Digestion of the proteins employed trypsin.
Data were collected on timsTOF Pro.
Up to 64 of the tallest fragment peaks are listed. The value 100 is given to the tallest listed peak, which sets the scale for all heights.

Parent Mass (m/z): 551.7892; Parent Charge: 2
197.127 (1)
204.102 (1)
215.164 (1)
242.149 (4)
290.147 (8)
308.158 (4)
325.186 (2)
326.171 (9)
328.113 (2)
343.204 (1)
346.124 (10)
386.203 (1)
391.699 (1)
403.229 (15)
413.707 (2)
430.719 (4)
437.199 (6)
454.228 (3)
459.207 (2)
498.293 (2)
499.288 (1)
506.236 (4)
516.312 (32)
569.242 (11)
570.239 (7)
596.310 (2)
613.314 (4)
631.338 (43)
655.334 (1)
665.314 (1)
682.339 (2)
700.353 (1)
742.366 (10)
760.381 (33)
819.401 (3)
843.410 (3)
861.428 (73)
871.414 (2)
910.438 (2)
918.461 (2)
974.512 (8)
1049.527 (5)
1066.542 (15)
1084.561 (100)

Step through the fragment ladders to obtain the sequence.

In neutral form, the 2+ precursor at m/z 551.7892 has a mass of 1101.564 Da.

The y-ion series, read from the C-terminus, with a start of 19.018 (water plus a proton):
y2 290.147: +271.129 = possibly D + R (order not shown)
y3 403.229: +113.082 = L/I
y4 516.312: +113.083 = L/I
y5 631.338: +115.026 = D
y6 760.381: +129.043 = E
y7 861.428: +101.047 = T
y8 974.512: +113.084 = L/I
Delta (MH+ - last y): 128.06 = Q

b series, read from the N-terminus, starting from a proton (1.007):
b2 242.149: +241.142 = possibly L/I + Q (order not shown)
b? 700.353: +458.204 = residues not identified by this step
Difference between MH+ less water and the last b ion: 384.21 = residues not identified by this step

Together the steps give QLTEDLL[gap 271.129], with each open stretch written as its mass. L stands for leucine or isoleucine, which have the same mass.

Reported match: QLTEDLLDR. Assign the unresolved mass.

271.129 Da is DR, whose residues add up to 271.128.
Its calculated mass is 1101.567 Da, and the precursor gives 1101.564.

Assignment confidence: 0.99
Interpreted peaks:
242.149: b2
290.147: y2
325.186: b3-H2O
326.171: b3-NH3
328.113: internal TED-H2O
346.124: internal TED
386.203: y3-NH3
403.229: y3
454.228: b4-H2O
459.207: internal LTED
499.288: y4-NH3
516.312: y4
570.239: b5-NH3
631.338: y5
682.339: b6-H2O
700.353: b6
742.366: y6-H2O
760.381: y6
843.410: y7-H2O
861.428: y7
974.512: y8